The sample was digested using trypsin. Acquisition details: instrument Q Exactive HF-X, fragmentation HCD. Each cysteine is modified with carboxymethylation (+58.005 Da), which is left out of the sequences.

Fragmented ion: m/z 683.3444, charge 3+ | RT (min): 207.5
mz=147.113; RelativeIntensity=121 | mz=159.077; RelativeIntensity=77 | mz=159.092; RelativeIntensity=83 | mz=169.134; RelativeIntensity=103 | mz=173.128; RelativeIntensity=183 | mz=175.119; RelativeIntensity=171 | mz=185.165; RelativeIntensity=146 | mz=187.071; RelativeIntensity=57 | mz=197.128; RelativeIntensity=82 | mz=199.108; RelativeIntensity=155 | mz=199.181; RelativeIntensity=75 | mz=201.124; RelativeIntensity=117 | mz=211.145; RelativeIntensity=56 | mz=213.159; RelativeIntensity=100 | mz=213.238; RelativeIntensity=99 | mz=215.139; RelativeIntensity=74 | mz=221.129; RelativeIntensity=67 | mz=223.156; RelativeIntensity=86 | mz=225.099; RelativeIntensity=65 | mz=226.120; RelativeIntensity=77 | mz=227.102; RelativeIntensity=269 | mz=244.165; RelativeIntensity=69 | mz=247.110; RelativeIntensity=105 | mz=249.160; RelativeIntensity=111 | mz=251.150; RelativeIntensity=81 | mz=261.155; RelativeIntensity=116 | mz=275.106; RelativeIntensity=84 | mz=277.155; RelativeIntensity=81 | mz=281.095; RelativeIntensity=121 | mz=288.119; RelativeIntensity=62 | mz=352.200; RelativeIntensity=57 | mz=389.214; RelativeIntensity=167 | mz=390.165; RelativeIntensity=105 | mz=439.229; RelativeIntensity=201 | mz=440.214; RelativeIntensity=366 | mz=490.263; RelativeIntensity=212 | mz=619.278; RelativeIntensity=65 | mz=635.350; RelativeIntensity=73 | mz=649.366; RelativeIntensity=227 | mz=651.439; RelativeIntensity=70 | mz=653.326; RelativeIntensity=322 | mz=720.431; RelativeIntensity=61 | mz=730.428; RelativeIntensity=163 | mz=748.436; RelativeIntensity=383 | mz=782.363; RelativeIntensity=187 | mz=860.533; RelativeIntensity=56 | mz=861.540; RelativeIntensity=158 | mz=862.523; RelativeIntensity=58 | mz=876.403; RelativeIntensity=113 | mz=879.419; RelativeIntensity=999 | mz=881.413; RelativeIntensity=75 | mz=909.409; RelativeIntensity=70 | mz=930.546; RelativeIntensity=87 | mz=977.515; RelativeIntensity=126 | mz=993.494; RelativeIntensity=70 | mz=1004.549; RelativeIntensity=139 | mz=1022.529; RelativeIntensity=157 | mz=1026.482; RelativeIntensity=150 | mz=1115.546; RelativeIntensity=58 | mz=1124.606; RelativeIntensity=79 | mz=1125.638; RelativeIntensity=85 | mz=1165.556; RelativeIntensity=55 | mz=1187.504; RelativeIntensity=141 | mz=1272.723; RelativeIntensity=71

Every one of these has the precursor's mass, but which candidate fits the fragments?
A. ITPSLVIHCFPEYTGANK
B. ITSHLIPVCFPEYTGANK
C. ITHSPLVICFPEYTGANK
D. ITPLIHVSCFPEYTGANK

Answer C: ITHSPLVICFPEYTGANK.

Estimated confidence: 0.99
Marked peaks: {"147.11": "y(1)", "159.08": "TG internal", "185.17": "LV-28 internal", "197.13": "b(2)-18", "199.11": "PE-28 internal", "211.15": "PL internal", "213.16": "LV internal", "215.14": "b(2)", "225.10": "HS internal", "227.10": "PE internal", "247.11": "IC-28 internal", "261.16": "y(2)", "275.11": "IC internal", "352.20": "b(3)", "389.21": "y(4)", "390.17": "PEY internal", "439.23": "b(4)", "440.21": "y(8)^2", "490.26": "y(5)", "649.37": "b(6)", "653.33": "y(6)", "730.43": "b(7)-18", "748.44": "b(7)", "782.36": "y(7)", "879.42": "y(8)", "1022.53": "b(9)", "1026.48": "y(9)", "1187.50": "y(10)"}